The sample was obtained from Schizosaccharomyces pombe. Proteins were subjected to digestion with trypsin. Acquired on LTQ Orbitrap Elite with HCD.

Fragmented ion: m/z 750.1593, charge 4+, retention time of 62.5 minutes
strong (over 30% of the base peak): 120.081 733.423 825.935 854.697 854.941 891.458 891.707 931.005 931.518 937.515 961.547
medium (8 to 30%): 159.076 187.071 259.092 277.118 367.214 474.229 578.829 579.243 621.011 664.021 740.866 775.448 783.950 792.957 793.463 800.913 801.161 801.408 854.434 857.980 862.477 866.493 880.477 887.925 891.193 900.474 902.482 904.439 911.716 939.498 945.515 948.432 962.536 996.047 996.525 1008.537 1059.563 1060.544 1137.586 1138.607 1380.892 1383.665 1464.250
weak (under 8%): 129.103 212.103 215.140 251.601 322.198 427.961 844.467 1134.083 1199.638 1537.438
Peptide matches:
- EIVVHGLNVPKPVTTFEEAGFPNYVLK, probability 0.90
Elemental formula: C141H217N33O39; Calculated mass: 2996.6011 Da; Mass error: +2.3 ppm; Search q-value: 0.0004; Source protein: ATP-dependent RNA helicase dbp2 (dbp2, P24782); Residues: 109-135; Residues whose order the peaks leave open: E1-N8, P10-T15, P22-K27
Fragment matches:
  733.423 y6
  367.214 y6^2+
  880.477 y7
  937.515 y8
  1008.537 y9
  1137.586 y10
  862.477 b8
  961.547 b9
  792.957 b15^2+
  866.493 b16^2+
  931.005 b17^2+
  621.011 b17^3+
  664.021 b18^3+
  1059.563 b20^2+
  129.103 y1-H2O
  844.467 b8-H2O
  783.950 b15-H2O^2+
  857.980 b16-NH3^2+
  215.140 a2
  120.081 immonium F
  793.463 b15^2+ iso1